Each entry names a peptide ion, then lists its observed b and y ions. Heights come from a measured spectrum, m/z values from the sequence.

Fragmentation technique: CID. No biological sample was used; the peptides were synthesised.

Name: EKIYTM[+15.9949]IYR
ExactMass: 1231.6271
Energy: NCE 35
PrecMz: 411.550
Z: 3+
mass: [169.59, 175.12, 186.12, 226.14, 258.14, 267.65, 299.65, 318.17, 338.18, 350.18, 391.69, 431.71, 448.23, 451.27, 488.25, 529.77, 534.29, 552.30, 598.30, 635.34, 699.35, 782.38, 895.46]
intensity: [0.01, 0.05, 0.01, 0.11, 0.01, 0.02, 0.40, 0.01, 0.52, 0.16, 0.05, 0.09, 0.01, 1.00, 0.05, 0.01, 0.01, 0.02, 0.17, 0.01, 0.01, 0.01, 0.01]
annotation: ["y2^2", "y1", "b3^2", "y3^2", "b2", "b4^2", "y4^2", "b5^2", "y2", "y5^2", "b6^2", "y6^2", "b7^2", "y3", "y7^2", "b8^2", "b4", "y8^2", "y4", "b5", "y5", "b6", "b7"]

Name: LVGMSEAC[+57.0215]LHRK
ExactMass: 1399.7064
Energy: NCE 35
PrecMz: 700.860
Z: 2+
mass: [213.16, 270.18, 303.21, 392.72, 401.22, 440.27, 457.24, 488.25, 500.75, 553.36, 566.27, 594.78, 617.30, 627.81, 644.32, 688.33, 713.39, 784.42, 848.36, 913.47, 961.45, 1000.50, 1098.51, 1131.54, 1188.56, 1254.61, 1287.63]
intensity: [0.03, 0.10, 0.11, 0.02, 0.04, 0.17, 0.04, 0.03, 0.14, 0.16, 0.10, 1.00, 0.07, 0.47, 0.24, 0.03, 0.15, 0.29, 0.04, 0.16, 0.03, 0.35, 0.16, 0.03, 0.30, 0.06, 0.01]
annotation: ["b2", "b3", "y2", "y6^2", "b4", "y3", "y7^2", "b5", "y8^2", "y4", "y9^2", "y10^2", "b6", "b11^2", "y11^2", "b7", "y5", "y6", "b8", "y7", "b9", "y8", "b10", "y9", "y10", "b11", "y11"]

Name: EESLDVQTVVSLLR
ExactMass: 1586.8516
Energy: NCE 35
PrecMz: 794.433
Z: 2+
mass: [259.09, 288.20, 346.12, 394.26, 401.29, 458.28, 459.21, 488.32, 565.33, 574.24, 587.39, 621.87, 665.39, 673.30, 686.46, 787.50, 801.36, 902.41, 915.56, 1001.48, 1014.63, 1100.55, 1129.66, 1187.58, 1242.74, 1300.66, 1329.77, 1413.75]
intensity: [0.03, 0.40, 0.09, 0.04, 0.37, 0.14, 0.25, 0.51, 0.09, 0.14, 1.00, 0.14, 0.25, 0.36, 0.81, 0.61, 0.08, 0.13, 0.98, 0.29, 0.35, 0.12, 0.38, 0.14, 0.07, 0.25, 0.11, 0.14]
annotation: ["b2", "y2", "b3", "y7^2", "y3", "y8^2", "b4", "y4", "y10^2", "b5", "y5", "y11^2", "y12^2", "b6", "y6", "y7", "b7", "b8", "y8", "b9", "y9", "b10", "y10", "b11", "y11", "b12", "y12", "b13"]

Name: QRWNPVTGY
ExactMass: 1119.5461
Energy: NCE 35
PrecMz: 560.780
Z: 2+
mass: [182.08, 239.10, 285.17, 293.15, 340.15, 341.67, 391.21, 439.22, 441.73, 470.24, 471.25, 496.75, 536.27, 585.29, 650.31, 682.34, 781.41, 836.39, 882.46, 939.48, 992.49]
intensity: [0.21, 0.30, 0.04, 0.01, 0.55, 0.03, 0.06, 0.02, 0.51, 0.36, 0.18, 0.01, 0.46, 0.47, 0.02, 0.02, 1.00, 0.05, 0.43, 0.15, 0.01]
annotation: ["y1", "y2", "b2", "b4^2", "y3", "b5^2", "b6^2", "y4", "b7^2", "b8^2", "b3", "y8^2", "y5", "b4", "y6", "b5", "b6", "y7", "b7", "b8", "y8"]

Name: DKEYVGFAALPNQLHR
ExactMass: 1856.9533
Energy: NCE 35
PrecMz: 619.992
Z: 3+
mass: [175.12, 187.09, 213.13, 244.13, 277.16, 312.18, 318.16, 334.19, 346.67, 373.17, 382.71, 420.20, 425.26, 439.25, 455.72, 474.77, 491.24, 510.29, 536.24, 547.78, 553.32, 583.83, 596.31, 612.34, 635.30, 653.33, 661.87, 667.36, 692.33, 717.36, 743.40, 764.42, 773.90, 807.92, 839.39, 842.43, 871.97, 877.50, 910.43, 948.54, 981.47, 1019.57, 1094.55, 1166.64, 1191.60, 1223.66, 1305.65, 1322.73, 1433.71, 1546.79]
intensity: [0.01, 0.01, 0.01, 0.04, 0.01, 0.08, 0.01, 0.01, 0.01, 0.06, 0.40, 0.01, 0.05, 0.07, 0.04, 0.02, 0.06, 0.05, 0.05, 0.04, 0.04, 0.05, 0.02, 0.14, 0.05, 0.01, 0.15, 0.06, 0.03, 0.02, 0.33, 1.00, 0.01, 0.54, 0.04, 0.06, 0.01, 0.10, 0.05, 0.05, 0.27, 0.02, 0.11, 0.01, 0.01, 0.01, 0.01, 0.01, 0.01, 0.01]
annotation: ["y1", "b3^2", "y3^2", "b2", "y4^2", "y2", "b5^2", "y5^2", "b6^2", "b3", "y6^2", "b7^2", "y3", "y7^2", "b8^2", "y8^2", "b9^2", "y9^2", "b4", "b10^2", "y4", "y10^2", "b11^2", "y11^2", "b5", "b12^2", "y12^2", "y5", "b6", "b13^2", "y13^2", "y6", "b14^2", "y14^2", "b7", "b15^2", "y15^2", "y7", "b8", "y8", "b9", "y9", "b10", "y10", "b11", "y11", "b12", "y12", "b13", "b14"]